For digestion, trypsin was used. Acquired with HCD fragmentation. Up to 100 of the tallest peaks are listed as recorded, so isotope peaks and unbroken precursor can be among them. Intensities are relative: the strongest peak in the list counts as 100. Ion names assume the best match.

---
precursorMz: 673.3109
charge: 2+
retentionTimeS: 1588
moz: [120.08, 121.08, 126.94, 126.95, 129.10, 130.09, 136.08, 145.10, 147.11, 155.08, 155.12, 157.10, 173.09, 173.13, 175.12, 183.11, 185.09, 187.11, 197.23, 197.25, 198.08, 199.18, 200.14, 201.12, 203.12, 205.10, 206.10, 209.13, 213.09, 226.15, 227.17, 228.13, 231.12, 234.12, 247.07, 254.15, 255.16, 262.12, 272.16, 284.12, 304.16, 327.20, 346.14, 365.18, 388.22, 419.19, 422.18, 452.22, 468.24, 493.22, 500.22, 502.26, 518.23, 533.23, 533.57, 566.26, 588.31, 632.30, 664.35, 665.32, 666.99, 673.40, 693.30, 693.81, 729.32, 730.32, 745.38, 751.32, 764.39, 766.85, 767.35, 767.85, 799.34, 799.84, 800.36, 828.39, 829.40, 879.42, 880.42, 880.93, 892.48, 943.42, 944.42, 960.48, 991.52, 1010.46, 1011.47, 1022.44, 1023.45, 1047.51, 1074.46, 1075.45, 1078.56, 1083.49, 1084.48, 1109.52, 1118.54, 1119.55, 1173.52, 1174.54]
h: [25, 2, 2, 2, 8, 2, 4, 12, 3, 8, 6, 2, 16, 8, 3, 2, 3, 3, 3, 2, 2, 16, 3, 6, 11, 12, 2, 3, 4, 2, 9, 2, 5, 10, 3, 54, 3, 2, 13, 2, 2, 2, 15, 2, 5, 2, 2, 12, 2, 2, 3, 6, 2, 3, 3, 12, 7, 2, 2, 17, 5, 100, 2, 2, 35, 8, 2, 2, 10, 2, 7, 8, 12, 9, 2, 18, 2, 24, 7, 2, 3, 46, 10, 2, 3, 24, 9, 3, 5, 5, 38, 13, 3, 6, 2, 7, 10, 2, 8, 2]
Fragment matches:
ion	m/z
b3-H2O	254.15
y8	943.42
y9	1074.46
y6	729.32
y9-CH4SO	1010.46
y8-CH4SO	879.42
y7	828.39
y6-CH4SO	665.32
b2	173.09
internal VMD	346.14
b3	272.16
y9 M+1	1075.45
y5	566.26
y4	452.22
a2	145.10
internal VM-CO	203.12
y7-CH4SO	764.39
y8 M+1	944.42
y9-CH4SO M+1	1011.47
y10	1173.52
b2-H2O	155.08
y6 M+1	730.32
y1-H2O	129.10
y8-CH4SO M+1	880.42
y10-CH4SO	1109.52
y5-CH4SO	502.26
y2-NH3	201.12
y4-CH4SO	388.22
internal VM	231.12
imm. Y	136.08
internal MD	247.07
b5-H2O	500.22
y1	147.11
y2-H2O	200.14
b3-H2O M+1	255.16
y3	365.18
b5	518.23
y1-NH3	130.09
Peptide call: ATVMDVYNSM[Oxidation]AK
Chance of being right: 99%
Formula: C56H92N14O20S2
Mass error: +1.4 ppm
Cleavages seen: 9 of 11
Order taken from the database: A1-T2, M10-A11
Probable co-eluting peptide: FGVDPDANLSDM[Oxidation]DKAC[Carbamidomethyl]SR (3+), giving y1 175.12, b2 205.10, b3 304.16, b4 419.19, y3 422.18, y4 493.22